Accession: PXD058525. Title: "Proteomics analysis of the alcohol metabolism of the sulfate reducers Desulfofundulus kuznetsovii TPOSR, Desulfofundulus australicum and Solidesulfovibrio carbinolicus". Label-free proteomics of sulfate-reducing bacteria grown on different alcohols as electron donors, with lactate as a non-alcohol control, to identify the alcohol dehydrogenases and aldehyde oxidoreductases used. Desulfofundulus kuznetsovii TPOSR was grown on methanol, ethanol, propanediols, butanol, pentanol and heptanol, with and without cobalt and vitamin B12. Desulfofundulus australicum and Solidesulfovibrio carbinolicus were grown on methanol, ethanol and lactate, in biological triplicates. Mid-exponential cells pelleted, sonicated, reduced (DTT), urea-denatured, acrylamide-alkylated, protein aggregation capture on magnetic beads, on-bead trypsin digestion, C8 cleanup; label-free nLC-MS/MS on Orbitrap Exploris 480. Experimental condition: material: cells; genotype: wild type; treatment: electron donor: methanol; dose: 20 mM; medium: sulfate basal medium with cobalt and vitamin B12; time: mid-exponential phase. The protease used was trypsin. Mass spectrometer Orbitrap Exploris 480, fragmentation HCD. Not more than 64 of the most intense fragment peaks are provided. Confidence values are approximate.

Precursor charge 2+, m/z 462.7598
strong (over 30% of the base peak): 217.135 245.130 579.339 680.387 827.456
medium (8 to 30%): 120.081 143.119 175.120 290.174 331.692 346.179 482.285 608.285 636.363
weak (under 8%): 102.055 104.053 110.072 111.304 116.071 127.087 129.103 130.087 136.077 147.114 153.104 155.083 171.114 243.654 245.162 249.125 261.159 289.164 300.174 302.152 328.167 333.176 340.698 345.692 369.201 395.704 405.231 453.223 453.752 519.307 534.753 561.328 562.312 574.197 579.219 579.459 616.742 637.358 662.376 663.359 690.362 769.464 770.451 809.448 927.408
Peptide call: PFTPLGHR, 0.99
Mods: none
Monoisotopic mass: 923.4977 Da
Error: +7.9 ppm
Bond coverage: 6 of 7
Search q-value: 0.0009
Termini: one end was not made by the enzyme
Ion assignments: 175.120 = y1 | 369.201 = y3 | 482.285 = y4 | 579.339 = y5 | 290.174 = y5 2+ | 680.387 = y6 | 340.698 = y6 2+ | 827.456 = y7 | 245.130 = b2 | 346.179 = b3 | 562.312 = y5-NH3 | 662.376 = y6-H2O | 663.359 = y6-NH3 | 331.692 = y6-H2O 2+ | 809.448 = y7-H2O | 405.231 = y7-H2O 2+ | 328.167 = b3-H2O | 217.135 = a2 | 453.752 = precursor-H2O 2+ | 143.119 = int LG-CO | 171.114 = int LG | 249.125 = int FT | 110.072 = imm(H) | 120.081 = imm(F)